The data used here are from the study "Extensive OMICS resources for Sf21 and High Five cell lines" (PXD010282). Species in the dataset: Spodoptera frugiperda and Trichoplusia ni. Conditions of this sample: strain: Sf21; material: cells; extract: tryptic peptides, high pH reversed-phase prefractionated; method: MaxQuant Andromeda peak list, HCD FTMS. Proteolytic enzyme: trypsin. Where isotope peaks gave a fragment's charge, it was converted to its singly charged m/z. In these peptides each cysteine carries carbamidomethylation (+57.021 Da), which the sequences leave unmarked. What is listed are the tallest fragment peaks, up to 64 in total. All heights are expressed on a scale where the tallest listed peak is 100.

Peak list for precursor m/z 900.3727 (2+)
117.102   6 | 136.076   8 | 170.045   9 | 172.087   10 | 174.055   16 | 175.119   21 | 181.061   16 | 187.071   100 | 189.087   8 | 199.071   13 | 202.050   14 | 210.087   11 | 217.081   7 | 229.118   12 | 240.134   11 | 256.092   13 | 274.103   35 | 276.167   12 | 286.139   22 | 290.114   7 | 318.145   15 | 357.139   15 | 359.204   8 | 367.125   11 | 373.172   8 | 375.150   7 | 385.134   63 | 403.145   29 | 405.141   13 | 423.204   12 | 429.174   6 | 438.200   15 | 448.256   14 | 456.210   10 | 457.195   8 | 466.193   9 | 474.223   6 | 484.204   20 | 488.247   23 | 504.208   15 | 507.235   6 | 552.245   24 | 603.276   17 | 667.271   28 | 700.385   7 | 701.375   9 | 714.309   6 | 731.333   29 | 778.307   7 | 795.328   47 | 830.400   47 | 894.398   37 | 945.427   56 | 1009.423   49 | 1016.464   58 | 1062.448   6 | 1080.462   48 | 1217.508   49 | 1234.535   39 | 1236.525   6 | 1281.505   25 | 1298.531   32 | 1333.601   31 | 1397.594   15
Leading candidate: ESGEVW(diox)ADVQDEM(ox)TR [0.90]
Mods: dioxidation on W6 and oxidation on M13
Precursor mass error: -0.4 ppm
Intensity explained: 79%
Backbone bonds with an ion: 13 of 14
Measured neutral mass: 1798.731 Da
Marked peaks: y_1 (175.12) | y_2 (276.17) | y_3 (423.20) | y_4 (552.25) | y_5 (667.27) | y_6 (795.33) | y_7 (894.40) | y_8 (1009.42) | y_9 (1080.46) | y_10 (1298.53) | y_11 (1397.59) | b_2 (217.08) | b_3 (274.10) | b_4 (403.15) | y_3-CH4SO (359.20) | y_4-CH4SO (488.25) | y_5-CH4SO (603.28) | y_6-CH4SO (731.33) | y_6-NH3 (778.31) | y_7-CH4SO (830.40) | y_8-CH4SO (945.43) | y_9-CH4SO (1016.46) | y_9-H2O (1062.45) | y_10-CH4SO (1234.54) | y_10-NH3 (1281.51) | y_11-CH4SO (1333.60) | b_2-H2O (199.07) | b_3-H2O (256.09) | b_4-H2O (385.13) | b_5-H2O (484.20) | a_2 (189.09) | a_4 (375.15) | int GE (187.07) | int EV (229.12) | int GEV (286.14) | int W(diox)A (290.11) | int VW(diox) (318.15) | int SGEV (373.17) | int W(diox)AD (405.14) | int GEVW(diox) (504.21)